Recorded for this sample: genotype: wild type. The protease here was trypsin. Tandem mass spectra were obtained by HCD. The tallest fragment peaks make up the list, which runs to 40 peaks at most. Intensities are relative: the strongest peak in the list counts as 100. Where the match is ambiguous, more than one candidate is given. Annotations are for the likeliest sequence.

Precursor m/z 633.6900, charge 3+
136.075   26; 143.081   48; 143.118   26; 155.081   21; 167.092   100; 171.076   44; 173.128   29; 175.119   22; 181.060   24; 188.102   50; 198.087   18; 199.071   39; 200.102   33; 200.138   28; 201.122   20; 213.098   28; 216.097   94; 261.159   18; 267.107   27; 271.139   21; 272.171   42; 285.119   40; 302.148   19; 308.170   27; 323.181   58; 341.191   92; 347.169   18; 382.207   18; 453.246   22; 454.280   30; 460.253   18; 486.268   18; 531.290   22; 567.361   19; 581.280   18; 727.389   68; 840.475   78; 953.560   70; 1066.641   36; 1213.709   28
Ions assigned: 341.19 = y2 +H[Carbamidomethyl]K, 454.28 = y3 +L, 567.36 = y4 +L, 727.39 = y5 +C[Carbamidomethyl], 840.48 = y6 +L, 953.56 = y7 +L, 1066.64 = y8 +L, 1213.71 = y9 +F, 216.10 = b2 +NT, 323.18 = y2-H2O, 198.09 = b2-H2O, 199.07 = b2-NH3, 285.12 = b3-H2O, 188.10 = a2, 143.08 = int. AA, 173.13 = int. SL-CO, 200.10 = int. AGA, 201.12 = int. SL, 261.16 = int. FL, 271.14 = int. AGAA, 308.17 = int. LH[Carbamidomethyl], 347.17 = int. GAAF
Candidate peptides:
  NTSLAGAAFLLLC[Carbamidomethyl]LLH[Carbamidomethyl]K (favoured)
Measured neutral mass: 1898.048 Da